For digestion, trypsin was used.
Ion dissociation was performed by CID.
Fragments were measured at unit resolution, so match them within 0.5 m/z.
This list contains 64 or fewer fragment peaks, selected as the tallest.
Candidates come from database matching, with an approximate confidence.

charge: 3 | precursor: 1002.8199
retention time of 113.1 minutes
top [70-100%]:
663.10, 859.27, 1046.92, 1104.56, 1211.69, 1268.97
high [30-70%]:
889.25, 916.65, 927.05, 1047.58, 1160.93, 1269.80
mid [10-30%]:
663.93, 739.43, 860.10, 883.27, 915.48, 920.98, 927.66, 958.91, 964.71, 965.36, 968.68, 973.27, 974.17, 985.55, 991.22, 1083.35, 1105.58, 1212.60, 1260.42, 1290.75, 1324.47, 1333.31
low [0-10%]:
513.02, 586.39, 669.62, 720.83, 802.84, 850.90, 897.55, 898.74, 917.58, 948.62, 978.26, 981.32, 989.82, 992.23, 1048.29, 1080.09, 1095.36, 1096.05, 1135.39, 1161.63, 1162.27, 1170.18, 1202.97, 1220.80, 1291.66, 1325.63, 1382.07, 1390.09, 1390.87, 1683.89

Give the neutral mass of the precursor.
Applying (m/z − 1.00728) × 3 yields 3005.438 Da.

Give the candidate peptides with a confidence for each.
DINKDTIDFIDNYDGNEREPSVLPAR
Chance of being right: 99%

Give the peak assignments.
y9^2 (513.02), b5 (586.39), y12^2 (663.10), y13^2 (720.83), y7 (739.43), y15^2 (859.27), b8-H2O (897.55), b8 (915.48), y16^2 (916.65), y24^3 (927.05), b16^2 (927.66), y25^3 or y17-NH3^2 (964.71), y17^2 (973.27), y18^2 (1046.92), y20^2 (1160.93), y22^2 (1268.97), b11 (1290.75), b11 iso1 (1291.66), y24^2 (1390.09)

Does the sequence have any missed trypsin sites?
2, namely after K4 and R18.

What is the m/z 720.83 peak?
The ion observed at m/z 720.83 is y13^2. It represents the last 13 residues (DGNEREPSVLPAR), charge 2+.